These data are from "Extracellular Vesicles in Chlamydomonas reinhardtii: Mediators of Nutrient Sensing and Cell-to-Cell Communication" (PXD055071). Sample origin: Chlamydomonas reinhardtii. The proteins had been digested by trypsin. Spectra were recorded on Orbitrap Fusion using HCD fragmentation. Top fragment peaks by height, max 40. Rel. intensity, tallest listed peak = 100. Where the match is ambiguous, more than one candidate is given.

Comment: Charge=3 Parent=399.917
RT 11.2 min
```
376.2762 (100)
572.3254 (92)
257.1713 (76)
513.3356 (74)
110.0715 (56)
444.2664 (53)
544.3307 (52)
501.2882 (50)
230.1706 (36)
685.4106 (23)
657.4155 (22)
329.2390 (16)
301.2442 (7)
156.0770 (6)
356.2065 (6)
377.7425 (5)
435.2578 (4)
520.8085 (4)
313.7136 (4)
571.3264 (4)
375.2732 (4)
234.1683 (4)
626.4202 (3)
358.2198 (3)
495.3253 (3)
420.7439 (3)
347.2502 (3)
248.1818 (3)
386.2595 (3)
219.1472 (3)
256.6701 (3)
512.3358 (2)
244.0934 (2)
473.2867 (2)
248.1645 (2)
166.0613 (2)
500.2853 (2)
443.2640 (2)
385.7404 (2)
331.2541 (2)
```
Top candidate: [TMT6plex]-VN[Deamidated]GAIHK[TMT6plex], probability 99%
Cleavages seen: 6 of 6
Source protein: Ribosomal protein L21 (CHLRE_06g278135v5, A0A2K3DNY1)
Position in protein: 44-50
Precursor neutral mass: 1196.729 Da
Fragment assignments:
Imm-H 110.0715
intact tag 230.1706
internal N[Deamidated]GA 244.0934
y2^2 257.1713
a1 301.2442
y3^2 313.7136
b1 329.2390
y1 376.2762
y5^2 377.7425
y6^2 435.2578
b2 444.2664
y2-18 495.3253
b3 501.2882
y2 513.3356
a4 544.3307
b4 572.3254
y3 626.4202
a5 657.4155
b5 685.4106